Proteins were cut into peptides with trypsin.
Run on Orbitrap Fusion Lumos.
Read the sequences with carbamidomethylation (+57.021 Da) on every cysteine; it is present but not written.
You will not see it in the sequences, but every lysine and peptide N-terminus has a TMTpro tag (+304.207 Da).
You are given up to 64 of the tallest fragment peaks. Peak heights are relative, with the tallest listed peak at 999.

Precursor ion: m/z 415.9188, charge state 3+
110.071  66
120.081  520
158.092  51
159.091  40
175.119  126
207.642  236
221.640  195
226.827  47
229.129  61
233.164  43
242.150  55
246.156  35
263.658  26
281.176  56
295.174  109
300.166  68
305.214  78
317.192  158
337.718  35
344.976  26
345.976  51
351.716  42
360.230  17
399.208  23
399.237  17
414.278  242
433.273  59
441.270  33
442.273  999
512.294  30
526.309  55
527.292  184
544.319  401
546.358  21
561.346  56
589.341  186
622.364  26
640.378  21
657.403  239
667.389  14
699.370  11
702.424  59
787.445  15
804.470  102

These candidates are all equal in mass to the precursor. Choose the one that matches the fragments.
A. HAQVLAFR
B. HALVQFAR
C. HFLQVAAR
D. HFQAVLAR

C
Compare the matched b and y ions: 4 for A, 5 for B, 12 for C and 8 for D.

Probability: 0.99
Ion assignments: y1 +R at 175.119, y2 +A at 246.156, y3 +A at 317.192, y5 +QV at 544.319, y6 +L at 657.403, y7 +F at 804.470, b1 +H at 442.273, b1^2+ at 221.640, b2 +F at 589.341, b2^2+ at 295.174, b3 +L at 702.424, b3^2+ at 351.716, y1-17 at 158.092, y2-17 at 229.129, y3-17 at 300.166, y4-17 at 399.237, y5-17 at 527.292, y6-17 at 640.378, y7-17 at 787.445, a1 at 414.278, a2 at 561.346, int(LQ) at 242.150, H immonium at 110.071, F immonium at 120.081, intact tag at 305.214